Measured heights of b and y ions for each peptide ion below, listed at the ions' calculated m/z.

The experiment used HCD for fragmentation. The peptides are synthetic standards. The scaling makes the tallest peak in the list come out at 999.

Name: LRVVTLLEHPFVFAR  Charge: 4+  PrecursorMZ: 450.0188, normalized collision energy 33
    175.12 , 70 y1
    185.13 , 10 b3^2
    246.16 , 40 y2
    270.19 , 170 b2
    285.19 , 60 b5^2
    368.71 , 120 y6^2
    369.26 , 190 b3
    393.22 , 120 y3
    437.24 , 200 y7^2
    468.33 , 250 b4
    492.29 , 110 y4
    501.76 , 60 y8^2
    531.33 , 30 b9^2
    558.30 , 170 y9^2
    569.38 , 270 b5
    614.85 , 100 y10^2
    639.36 , 120 y5
    653.39 , 10 b11^2
    665.37 , 40 y11^2
    682.46 , 100 b6
    736.41 , 999 y6
    873.47 , 100 y7
    924.59 , 20 b8
    1002.52 , 50 y8
    1115.60 , 20 y9

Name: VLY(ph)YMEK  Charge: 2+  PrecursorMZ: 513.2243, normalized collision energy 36
    147.11 , 370 y1
    213.16 , 240 b2
    276.16 , 430 y2
    407.20 , 589 y3
    456.19 , 270 b3
    463.69 , 70 y6^2
    570.26 , 509 y4
    619.25 , 50 b4
    813.29 , 999 y5
    926.37 , 539 y6

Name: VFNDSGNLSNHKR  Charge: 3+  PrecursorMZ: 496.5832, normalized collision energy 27
    175.12 , 40 y1
    247.14 , 110 b2
    303.21 , 10 y2
    440.27 , 10 y3
    463.25 , 50 y8^2
    506.77 , 200 y9^2
    554.32 , 20 y4
    564.28 , 180 y10^2
    621.30 , 999 y11^2
    641.35 , 60 y5
    694.84 , 470 y12^2
    754.43 , 20 y6
    925.50 , 30 y8
    1012.53 , 20 y9

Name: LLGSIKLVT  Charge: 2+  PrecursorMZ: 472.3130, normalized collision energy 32
    120.07 , 709 y1
    219.13 , 177 y2
    227.18 , 725 b2
    284.20 , 113 b3
    371.23 , 226 b4
    460.31 , 419 y4
    573.40 , 145 y5
    612.41 , 435 b6
    717.45 , 999 y7
    725.49 , 290 b7
    830.53 , 274 y8

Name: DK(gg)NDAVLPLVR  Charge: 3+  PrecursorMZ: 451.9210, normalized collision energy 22
    175.12 , 10 y1
    242.67 , 300 y4^2
    274.19 , 20 y2
    299.21 , 110 y5^2
    329.64 , 30 b5^2
    379.18 , 40 b6^2
    387.27 , 30 y3
    435.72 , 20 b7^2
    484.32 , 999 y4
    587.24 , 30 b4
    597.41 , 200 y5
    658.28 , 230 b5
    696.48 , 60 y6
    757.35 , 579 b6
    870.43 , 70 b7

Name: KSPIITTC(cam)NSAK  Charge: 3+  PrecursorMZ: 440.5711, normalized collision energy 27
    147.11 , 70 y1
    157.10 , 40 b3^2
    216.13 , 50 b2
    218.15 , 30 y2
    270.18 , 20 b5^2
    290.13 , 50 y5^2
    305.18 , 80 y3
    313.19 , 40 b3
    320.71 , 60 b6^2
    340.66 , 150 y6^2
    391.18 , 120 y7^2
    419.22 , 200 y4
    426.27 , 999 b4
    539.36 , 450 b5
    579.26 , 659 y5
    587.30 , 40 b11^2
    640.40 , 60 b6
    680.30 , 839 y6
    741.45 , 20 b7
    781.35 , 859 y7
    894.43 , 40 y8

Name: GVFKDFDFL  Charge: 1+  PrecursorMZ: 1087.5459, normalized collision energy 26
    304.17 , 150 b3
    432.26 , 140 b4
    547.29 , 559 b5
    694.36 , 609 b6
    784.39 , 420 y6
    809.38 , 999 b7
    931.46 , 390 y7
    956.45 , 809 b8